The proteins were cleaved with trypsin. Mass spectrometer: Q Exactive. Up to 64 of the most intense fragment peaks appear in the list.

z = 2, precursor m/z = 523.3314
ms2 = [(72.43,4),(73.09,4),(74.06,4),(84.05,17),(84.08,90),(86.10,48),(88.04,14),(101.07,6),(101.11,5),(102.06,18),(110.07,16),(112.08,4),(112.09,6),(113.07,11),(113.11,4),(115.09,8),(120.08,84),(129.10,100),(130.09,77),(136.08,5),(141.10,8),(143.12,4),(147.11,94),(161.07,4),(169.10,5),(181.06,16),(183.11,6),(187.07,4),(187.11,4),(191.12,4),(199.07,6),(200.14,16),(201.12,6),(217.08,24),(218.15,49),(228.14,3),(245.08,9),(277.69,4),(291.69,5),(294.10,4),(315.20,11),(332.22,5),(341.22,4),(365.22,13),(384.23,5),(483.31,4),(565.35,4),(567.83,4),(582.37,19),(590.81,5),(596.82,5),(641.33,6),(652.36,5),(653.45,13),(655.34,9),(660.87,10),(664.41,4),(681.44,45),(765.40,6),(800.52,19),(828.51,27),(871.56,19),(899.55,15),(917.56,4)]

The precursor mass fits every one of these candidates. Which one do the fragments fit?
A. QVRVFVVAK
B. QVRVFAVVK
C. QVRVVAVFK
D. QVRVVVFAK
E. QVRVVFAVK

QVRVVVFAK, candidate D.

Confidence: 0.99
Fragment matches:
147.11 y1
218.15 y2
365.22 y3
228.14 b2
384.23 b3
483.31 b4
582.37 b5
291.69 b5 2+
681.44 b6
341.22 b6 2+
828.51 b7
899.55 b8
129.10 y1-H2O
130.09 y1-NH3
201.12 y2-NH3
565.35 b5-NH3
664.41 b6-NH3
332.22 b6-H2O 2+
101.07 a1
200.14 a2
653.45 a6
800.52 a7
871.56 a8
84.05 imm Q-NH3
84.08 imm K-NH3
101.11 imm K
112.09 imm R-NH3
120.08 imm F